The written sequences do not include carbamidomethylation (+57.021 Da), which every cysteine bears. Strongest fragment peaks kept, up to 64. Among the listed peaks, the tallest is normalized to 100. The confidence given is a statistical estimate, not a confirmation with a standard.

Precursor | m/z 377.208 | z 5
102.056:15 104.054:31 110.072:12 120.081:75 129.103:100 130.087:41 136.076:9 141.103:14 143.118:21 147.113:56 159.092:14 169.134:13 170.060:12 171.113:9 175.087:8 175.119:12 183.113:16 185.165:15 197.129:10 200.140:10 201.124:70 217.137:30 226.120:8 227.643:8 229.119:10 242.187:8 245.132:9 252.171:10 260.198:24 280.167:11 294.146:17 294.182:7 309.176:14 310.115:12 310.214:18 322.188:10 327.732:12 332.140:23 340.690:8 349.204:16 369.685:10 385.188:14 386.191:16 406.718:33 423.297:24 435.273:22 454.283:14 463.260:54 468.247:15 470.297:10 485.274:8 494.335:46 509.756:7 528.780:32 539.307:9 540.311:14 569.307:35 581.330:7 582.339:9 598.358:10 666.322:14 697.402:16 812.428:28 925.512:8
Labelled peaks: 147.11 y1 | 260.20 y2 | 454.28 y4 | 227.64 y4(2+) | 569.31 y5 | 697.40 y6 | 349.20 y6(2+) | 812.43 y7 | 406.72 y7(2+) | 925.51 y8 | 463.26 y8(2+) | 309.18 y8(3+) | 528.78 y9(2+) | 229.12 b2 | 470.30 b4 | 129.10 y1-H2O | 130.09 y1-NH3 | 242.19 y2-H2O | 340.69 y6-NH3(2+) | 581.33 b5-H2O | 201.12 a2 | 217.14 internal LM-CO | 245.13 internal LM | 310.12 internal DGH | 485.27 internal KLEN | 102.06 Imm-E | 104.05 Imm-M | 110.07 Imm-H
Top candidate: DIKLENLMLDKDGHIK (fair); alternatively DLKLENLMLDKDGHIK (speculative)
Leucine and isoleucine cannot be told apart here.

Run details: The sample was sourced from Homo sapiens. Experimental condition: material: bladder tissue; method: LC-MS/MS, Q Exactive HF. Digestion enzyme: trypsin. Frag. method: HCD.